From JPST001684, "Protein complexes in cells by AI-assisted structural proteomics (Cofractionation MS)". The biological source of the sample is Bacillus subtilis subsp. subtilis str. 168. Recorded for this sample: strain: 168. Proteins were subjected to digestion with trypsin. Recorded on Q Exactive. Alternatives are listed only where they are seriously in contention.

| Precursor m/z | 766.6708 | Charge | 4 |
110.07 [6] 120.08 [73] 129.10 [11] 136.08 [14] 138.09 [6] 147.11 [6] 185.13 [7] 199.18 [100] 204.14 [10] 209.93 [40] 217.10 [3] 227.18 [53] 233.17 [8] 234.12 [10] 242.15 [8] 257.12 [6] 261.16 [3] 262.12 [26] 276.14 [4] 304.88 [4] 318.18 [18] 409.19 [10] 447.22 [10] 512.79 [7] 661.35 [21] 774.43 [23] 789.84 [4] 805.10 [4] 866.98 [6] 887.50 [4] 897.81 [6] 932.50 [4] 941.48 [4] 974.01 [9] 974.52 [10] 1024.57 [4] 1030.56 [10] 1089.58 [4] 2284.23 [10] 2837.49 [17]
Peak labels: 110.07 -> imm. H; 120.08 -> imm. F; 129.10 -> y1-H2O; 147.11 -> y1; 185.13 -> int. LA; 199.18 -> a2; 204.14 -> y2; 227.18 -> b2; 233.17 -> int. LF-CO; 234.12 -> int. FN-CO; 242.15 -> int. QL; 257.12 -> int. QQ; 261.16 -> int. LF; 262.12 -> int. FN; 276.14 -> int. FQ; 318.18 -> y3; 409.19 -> int. FNF; 447.22 -> y4; 512.79 -> y9^2; 661.35 -> y6; 774.43 -> y7; 887.50 -> y8; 974.01 -> y17^2; 1024.57 -> y9; 1030.56 -> y18^2; 2284.23 -> y20-NH3; 2837.49 -> y24
ID: ILFNFQQLLSQHKEELAHLITIENGK (90%)
Molecular formula: C140H223N37O40
Theoretical neutral mass: 3062.6553 Da
Precursor mass error: -0.4 ppm
Explained intensity: 81%
Bonds covered: 11 of 25
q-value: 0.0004
Protein match: Malonate-semialdehyde dehydrogenase (iolA, P42412)
Taxon: Bacillus subtilis